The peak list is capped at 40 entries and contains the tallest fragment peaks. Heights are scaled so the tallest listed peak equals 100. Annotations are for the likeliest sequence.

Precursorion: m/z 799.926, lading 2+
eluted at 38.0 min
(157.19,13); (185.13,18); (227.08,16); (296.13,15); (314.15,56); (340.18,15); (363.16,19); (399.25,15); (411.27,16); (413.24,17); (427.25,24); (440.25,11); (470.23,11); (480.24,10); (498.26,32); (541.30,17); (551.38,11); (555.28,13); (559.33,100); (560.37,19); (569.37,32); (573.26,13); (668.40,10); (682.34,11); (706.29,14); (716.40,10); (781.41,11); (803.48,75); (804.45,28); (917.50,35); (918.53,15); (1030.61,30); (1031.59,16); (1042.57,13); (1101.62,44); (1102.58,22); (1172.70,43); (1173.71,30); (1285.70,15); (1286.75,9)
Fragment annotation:
363.16  y3
559.33  y5
706.29  y6
803.48  y7
917.50  y8
1030.61  y9
1101.62  y10
1172.70  y11
1285.70  y12
185.13  b2
314.15  b3
427.25  b4
498.26  b5
569.37  b6
682.34  b7
296.13  b3-H2O
480.24  b5-H2O
157.19  a2
399.25  a4
470.23  a5
541.30  a6 or y5-H2O
551.38  b6-H2O or y10²⁺
560.37  y5 isotope
804.45  y7 isotope
918.53  y8 isotope
1031.59  y9 isotope
1102.58  y10 isotope
1173.71  y11 isotope
1286.75  y12 isotope
Peptide call: SPELAALNPFPVTDK (confident, 99%)
Elemental formula: C73H115N17O23
Explained intensity: 84%
Bond coverage: 10 of 14
Measured neutral mass: 1597.837 Da

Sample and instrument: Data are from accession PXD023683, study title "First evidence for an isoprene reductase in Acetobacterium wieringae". Experimental condition: organism: enrichment culture (Acetobacterium wieringae and Comamonas sp.); material: cells; medium: H2/bicarbonate minimal medium; treatment: no isoprene; time: 10 days. Enzyme used for proteolysis: trypsin. Instrument: Orbitrap Fusion Lumos, HCD. Low-resolution MS/MS; allow 0.5 m/z on fragment masses.